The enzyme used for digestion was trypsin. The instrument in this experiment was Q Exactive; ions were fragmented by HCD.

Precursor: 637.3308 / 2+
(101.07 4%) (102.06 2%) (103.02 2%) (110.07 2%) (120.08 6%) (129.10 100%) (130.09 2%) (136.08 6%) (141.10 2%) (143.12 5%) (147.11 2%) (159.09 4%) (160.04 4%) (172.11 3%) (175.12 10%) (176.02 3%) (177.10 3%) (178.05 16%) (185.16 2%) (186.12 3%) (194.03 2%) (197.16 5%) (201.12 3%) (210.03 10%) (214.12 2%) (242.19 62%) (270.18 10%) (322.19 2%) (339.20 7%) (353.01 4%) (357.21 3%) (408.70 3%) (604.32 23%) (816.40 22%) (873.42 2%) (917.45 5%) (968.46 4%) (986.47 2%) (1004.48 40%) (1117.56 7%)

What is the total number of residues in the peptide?
It contains 11 residues.

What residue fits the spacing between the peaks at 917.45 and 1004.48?
The peaks are 87.03 apart, matching serine (S) with residue mass 87.03.

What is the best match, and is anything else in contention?
- [+57.0215]-VLSTPDGSVWR	85%

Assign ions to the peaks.
a(1) 129.10; imm(W) 159.09; y(1) 175.12; internal LS 201.12; a(2) 242.19; b(2) 270.18; b(3)-H2O 339.20; b(3) 357.21; y(7)^2 408.70; y(5) 604.32; y(7) 816.40; y(8) 917.45; y(9)-H2O 986.47; y(9) 1004.48; y(10) 1117.56

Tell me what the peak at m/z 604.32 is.
The signal at m/z 604.32 is annotated y(5): the last 5 residues (GSVWR), charge 1+.

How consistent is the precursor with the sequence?
Since the calculated m/z is 637.3304, the error works out to +0.6 ppm.

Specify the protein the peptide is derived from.
VWFA domain-containing protein (A0A1I8G8D6), residues 1606 to 1616; number of other genes with the same peptide: 2.